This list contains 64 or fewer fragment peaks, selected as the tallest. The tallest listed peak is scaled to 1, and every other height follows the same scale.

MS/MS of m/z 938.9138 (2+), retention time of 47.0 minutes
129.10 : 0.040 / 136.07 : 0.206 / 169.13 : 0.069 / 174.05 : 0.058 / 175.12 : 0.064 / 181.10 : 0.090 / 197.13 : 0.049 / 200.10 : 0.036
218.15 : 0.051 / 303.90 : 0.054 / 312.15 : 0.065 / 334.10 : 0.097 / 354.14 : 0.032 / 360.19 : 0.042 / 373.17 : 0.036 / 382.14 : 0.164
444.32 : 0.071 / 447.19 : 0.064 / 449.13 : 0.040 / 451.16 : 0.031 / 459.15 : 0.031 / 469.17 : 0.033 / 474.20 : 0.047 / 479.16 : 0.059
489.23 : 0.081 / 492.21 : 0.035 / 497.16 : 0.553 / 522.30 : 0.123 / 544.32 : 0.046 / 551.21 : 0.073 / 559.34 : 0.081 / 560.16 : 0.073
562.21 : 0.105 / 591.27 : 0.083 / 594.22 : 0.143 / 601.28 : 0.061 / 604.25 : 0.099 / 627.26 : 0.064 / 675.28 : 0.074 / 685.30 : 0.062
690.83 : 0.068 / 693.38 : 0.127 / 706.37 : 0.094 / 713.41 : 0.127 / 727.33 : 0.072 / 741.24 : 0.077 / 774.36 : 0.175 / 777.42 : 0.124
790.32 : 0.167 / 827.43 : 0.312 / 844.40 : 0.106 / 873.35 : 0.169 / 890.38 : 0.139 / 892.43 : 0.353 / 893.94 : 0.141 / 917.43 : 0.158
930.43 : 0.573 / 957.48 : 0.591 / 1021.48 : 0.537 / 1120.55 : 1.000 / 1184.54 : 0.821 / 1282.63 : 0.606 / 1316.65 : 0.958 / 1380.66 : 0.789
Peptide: YW[Dioxidation]DPVYEDAM[Oxidation]DLIAK
P(correct): 90%
Other candidates: -
Mods: dioxidation on W2 and oxidation on M10
Precursor mass error: -5.7 ppm
Share of listed intensity explained: 45%
Bond coverage: 11 of 14
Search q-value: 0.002
Peaks accounted for: 1184.54 y_10 | 1380.66 y_12 | 957.48 y_9-CH4SO | 497.16 b_3 | 1021.48 y_9 | 892.43 y_8 | 136.07 imm Y | 382.14 b_2 | 594.22 b_4 | 777.42 y_7 | 334.10 internal DAM[Oxidation] | 706.37 y_6 | 559.34 y_5 | 489.23 internal PVYE | 444.32 y_4 | 690.83 y_12 2+ | 312.15 internal DPV | 447.19 internal AM[Oxidation]DL | 479.16 b_3-H2O | 218.15 y_2 | 360.19 internal PVY | 129.10 y_1-H2O | 449.13 internal DAM[Oxidation]D | 469.17 a_3 | 354.14 a_2

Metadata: The sample is from Polytomella sp. SAG 198.80. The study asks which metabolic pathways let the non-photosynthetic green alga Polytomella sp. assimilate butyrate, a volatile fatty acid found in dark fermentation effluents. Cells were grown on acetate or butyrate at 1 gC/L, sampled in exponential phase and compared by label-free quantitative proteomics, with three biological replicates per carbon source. Conditions of this sample: strain: SAG 198.80; material: cells; medium: HAP medium with acetate (1 gC/L); time: exponential growth phase. The peptides result from digestion with trypsin. MS/MS acquired on Q Exactive HF.